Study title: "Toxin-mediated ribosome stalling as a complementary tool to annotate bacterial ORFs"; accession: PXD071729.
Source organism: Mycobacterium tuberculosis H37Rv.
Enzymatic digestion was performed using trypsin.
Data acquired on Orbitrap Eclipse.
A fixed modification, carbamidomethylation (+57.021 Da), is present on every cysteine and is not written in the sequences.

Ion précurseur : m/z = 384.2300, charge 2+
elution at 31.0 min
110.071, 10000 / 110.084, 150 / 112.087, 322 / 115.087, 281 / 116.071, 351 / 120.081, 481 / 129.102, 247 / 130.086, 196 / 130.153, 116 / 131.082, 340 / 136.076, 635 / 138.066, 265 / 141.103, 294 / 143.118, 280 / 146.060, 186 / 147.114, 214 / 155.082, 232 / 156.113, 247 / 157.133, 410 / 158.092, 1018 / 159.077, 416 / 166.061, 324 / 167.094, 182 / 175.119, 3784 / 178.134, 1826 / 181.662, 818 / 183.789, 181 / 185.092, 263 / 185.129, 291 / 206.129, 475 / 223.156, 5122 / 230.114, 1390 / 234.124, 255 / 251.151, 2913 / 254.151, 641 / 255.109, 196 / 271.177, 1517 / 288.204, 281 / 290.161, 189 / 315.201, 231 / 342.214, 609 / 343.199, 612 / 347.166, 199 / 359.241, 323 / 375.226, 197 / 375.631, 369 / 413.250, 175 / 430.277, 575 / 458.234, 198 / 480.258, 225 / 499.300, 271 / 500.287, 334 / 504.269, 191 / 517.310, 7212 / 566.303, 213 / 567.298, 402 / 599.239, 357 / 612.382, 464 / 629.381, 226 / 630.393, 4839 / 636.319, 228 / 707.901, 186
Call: HLSAALR (confidence 0.99)
Molecular formula: C33H58N12O9; Monoisotopic mass: 766.4450 Da; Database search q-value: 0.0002; Neutral mass: 766.445 Da
Assignments:
  175.119 y1
  288.204 y2
  359.241 y3
  430.277 y4
  517.310 y5
  630.393 y6
  251.151 b2
  480.258 b5
  158.092 y1-NH3
  271.177 y2-NH3
  342.214 y3-NH3
  413.250 y4-NH3
  499.300 y5-H2O
  500.287 y5-NH3
  612.382 y6-H2O
  223.156 a2
  375.226 precursor-H2O^2+
  131.082 SA-CO internal
  157.133 AL-CO internal
  159.077 SA internal
  185.129 AL internal
  230.114 SAA internal
  343.199 LSAA internal
  110.071 H immonium
  112.087 R-NH3 immonium